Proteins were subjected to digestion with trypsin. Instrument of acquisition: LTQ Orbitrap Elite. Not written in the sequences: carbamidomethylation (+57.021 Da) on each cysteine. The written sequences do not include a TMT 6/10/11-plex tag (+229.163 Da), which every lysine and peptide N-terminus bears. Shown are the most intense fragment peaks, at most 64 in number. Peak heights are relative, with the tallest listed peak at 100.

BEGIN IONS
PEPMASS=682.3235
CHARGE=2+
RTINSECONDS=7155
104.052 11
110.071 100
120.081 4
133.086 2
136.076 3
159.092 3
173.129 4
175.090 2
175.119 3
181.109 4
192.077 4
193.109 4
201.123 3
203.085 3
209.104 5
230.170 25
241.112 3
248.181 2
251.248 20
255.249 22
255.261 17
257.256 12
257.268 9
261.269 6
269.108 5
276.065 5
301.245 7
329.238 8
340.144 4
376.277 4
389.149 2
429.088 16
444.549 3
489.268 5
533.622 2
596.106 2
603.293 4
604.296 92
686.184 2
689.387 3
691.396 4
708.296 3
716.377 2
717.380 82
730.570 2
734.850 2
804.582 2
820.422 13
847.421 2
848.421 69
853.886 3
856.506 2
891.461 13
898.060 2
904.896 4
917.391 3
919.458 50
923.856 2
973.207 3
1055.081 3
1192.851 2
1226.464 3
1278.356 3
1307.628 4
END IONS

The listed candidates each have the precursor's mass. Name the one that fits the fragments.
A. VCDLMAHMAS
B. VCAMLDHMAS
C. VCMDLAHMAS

A, that is, VCDLMAHMAS. Matched b and y ions by option: 6 for A, 3 for B and 4 for C.

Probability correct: 90%
Assignments: imm. H at 110.071, b3 at 604.296, b4 at 717.380, b5 at 848.421, b6 at 919.458, whole tag at 230.170, a5 at 820.422, a6 at 891.461, imm. M at 104.052, b1 at 329.238, a1 at 301.245, internal-AH at 209.104, internal-HM at 269.108, b2 at 489.268, internal-CD at 276.065, internal-MAH at 340.144, internal-AH-CO at 181.109, internal-MA at 203.085, a4 at 689.387, internal-HM-CO at 241.112, internal-MA-CO at 175.090, internal-CDL at 389.149